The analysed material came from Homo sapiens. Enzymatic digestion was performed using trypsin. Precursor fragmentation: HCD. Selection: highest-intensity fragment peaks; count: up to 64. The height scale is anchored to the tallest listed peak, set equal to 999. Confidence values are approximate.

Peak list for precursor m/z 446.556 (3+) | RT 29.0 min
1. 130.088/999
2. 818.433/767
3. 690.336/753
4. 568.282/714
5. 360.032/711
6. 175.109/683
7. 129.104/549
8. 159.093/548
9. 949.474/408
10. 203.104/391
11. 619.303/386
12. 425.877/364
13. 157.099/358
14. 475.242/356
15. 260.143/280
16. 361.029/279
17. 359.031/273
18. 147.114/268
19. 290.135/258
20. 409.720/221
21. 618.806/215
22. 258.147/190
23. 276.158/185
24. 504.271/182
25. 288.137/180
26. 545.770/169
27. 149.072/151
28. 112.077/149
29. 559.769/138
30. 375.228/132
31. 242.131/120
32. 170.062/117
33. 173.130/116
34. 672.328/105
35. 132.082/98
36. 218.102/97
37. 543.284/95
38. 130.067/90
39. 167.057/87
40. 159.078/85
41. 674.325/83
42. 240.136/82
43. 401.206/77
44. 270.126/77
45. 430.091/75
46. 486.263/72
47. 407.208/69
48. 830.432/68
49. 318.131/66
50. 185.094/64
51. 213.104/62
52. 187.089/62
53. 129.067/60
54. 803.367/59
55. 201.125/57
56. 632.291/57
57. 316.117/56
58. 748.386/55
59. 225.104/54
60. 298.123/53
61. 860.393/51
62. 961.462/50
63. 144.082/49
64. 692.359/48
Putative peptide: TTWMKADEVEK (99%)
Modified residues: none | Chemical formula: C58H92N14O20S | Monoisotopic mass: 1336.6333 Da | Cleavages seen: 10 of 10 | Source protein: Beta-adducin (ADD2, P35612) | Position in protein: 460-470 | Taxon: Homo sapiens | Observed mass: 1336.646 Da
Matched peaks:
130.09,y1-NH3
818.43,y7
690.34,y6
568.28,y9^2
175.11,a2
129.10,y1-H2O
159.09,imm(W)
949.47,y8
203.10,b2
619.30,y5
475.24,y8^2
260.14,internal-MK
147.11,y1
290.14,internal-WM-CO
409.72,y7^2
618.81,y10^2
258.15,y2-H2O
276.16,y2
504.27,y4
288.14,internal-TW
559.77,y9-NH3^2
375.23,y3
672.33,y6-H2O
130.07,y2-NH3^2
401.21,y7-NH3^2
270.13,internal-TW-H2O
486.26,y4-H2O
318.13,internal-WM
185.09,b2-H2O
316.12,internal-ADE